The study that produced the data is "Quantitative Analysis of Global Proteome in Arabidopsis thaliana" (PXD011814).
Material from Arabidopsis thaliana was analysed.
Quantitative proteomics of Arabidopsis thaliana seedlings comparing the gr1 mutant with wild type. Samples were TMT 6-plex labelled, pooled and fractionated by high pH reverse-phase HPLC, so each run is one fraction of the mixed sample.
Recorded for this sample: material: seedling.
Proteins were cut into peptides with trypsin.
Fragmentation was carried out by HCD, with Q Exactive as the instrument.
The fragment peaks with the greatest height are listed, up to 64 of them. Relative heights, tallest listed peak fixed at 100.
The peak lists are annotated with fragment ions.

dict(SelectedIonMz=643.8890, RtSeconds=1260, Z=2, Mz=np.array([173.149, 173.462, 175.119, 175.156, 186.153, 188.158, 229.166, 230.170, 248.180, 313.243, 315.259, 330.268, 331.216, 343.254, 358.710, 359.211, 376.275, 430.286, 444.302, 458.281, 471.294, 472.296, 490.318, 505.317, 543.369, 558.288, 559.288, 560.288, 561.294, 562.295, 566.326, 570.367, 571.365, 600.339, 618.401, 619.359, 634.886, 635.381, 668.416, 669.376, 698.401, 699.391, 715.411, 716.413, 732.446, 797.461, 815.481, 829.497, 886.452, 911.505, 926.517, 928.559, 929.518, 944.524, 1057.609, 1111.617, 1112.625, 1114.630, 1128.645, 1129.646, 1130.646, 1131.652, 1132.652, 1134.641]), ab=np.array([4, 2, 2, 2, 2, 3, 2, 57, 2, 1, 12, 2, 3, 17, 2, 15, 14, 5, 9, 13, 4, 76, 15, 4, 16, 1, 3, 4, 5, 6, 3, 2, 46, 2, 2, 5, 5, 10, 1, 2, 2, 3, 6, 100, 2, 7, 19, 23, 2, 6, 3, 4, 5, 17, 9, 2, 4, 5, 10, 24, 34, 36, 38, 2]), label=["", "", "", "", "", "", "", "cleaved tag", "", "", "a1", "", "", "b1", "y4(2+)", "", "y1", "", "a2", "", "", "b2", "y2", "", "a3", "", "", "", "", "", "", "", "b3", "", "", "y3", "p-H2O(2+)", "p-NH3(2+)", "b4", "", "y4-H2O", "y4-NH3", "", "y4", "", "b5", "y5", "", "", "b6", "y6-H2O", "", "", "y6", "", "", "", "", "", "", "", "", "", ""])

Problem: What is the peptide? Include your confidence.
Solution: (tmt)-LEVPENK(tmt)
Certainty: firm